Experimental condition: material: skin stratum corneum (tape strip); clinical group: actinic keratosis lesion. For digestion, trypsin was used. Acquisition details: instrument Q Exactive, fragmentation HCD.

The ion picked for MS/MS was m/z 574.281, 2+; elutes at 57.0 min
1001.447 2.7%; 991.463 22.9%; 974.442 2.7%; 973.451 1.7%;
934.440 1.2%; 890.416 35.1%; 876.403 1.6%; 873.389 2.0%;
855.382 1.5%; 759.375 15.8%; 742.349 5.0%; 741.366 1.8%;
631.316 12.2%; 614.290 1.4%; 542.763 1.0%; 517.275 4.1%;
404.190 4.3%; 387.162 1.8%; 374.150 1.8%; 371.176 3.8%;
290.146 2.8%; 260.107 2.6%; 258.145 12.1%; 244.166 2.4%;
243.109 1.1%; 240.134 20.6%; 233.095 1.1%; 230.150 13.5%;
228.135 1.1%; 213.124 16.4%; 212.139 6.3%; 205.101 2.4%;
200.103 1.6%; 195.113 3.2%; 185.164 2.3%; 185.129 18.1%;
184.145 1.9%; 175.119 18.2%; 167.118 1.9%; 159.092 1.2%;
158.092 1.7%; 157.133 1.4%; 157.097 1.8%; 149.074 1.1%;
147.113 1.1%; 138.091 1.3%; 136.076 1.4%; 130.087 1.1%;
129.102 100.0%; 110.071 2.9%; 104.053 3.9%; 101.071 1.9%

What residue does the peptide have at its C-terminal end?
R = arginine.

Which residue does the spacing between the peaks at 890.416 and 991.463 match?
The residue mass of threonine (T) is 101.048, which matches the gap of 101.047.

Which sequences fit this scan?
[+57.0215]-VTMQNLNDR (confidence 85%)

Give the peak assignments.
101.071 is Q immonium | 104.053 is M immonium | 129.102 is a1 | 157.097 is b1 | 158.092 is y1-NH3 | 175.119 is y1 | 205.101 is internal-TM-CO | 228.135 is internal-NL | 230.150 is a2 | 233.095 is internal-TM | 240.134 is b2-H2O | 243.109 is internal-QN | 258.145 is b2 | 260.107 is internal-MQ | 290.146 is y2 | 371.176 is b3-H2O | 374.150 is internal-MQN | 387.162 is y3-NH3 | 404.190 is y3 | 517.275 is y4 | 614.290 is y5-NH3 | 631.316 is y5 | 741.366 is y6-H2O | 742.349 is y6-NH3 | 759.375 is y6 | 873.389 is y7-NH3 | 890.416 is y7 | 974.442 is y8-NH3 | 991.463 is y8

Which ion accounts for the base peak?
Ion a1 is the peak at m/z 129.102: the first residue (V), charge 1+, minus CO.

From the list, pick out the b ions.
b1 and b2.

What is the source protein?
Keratin, type I cytoskeletal 25 (KRT25, Q7Z3Z0), residues 81 to 89 (not unique: other genes encoding it, 6).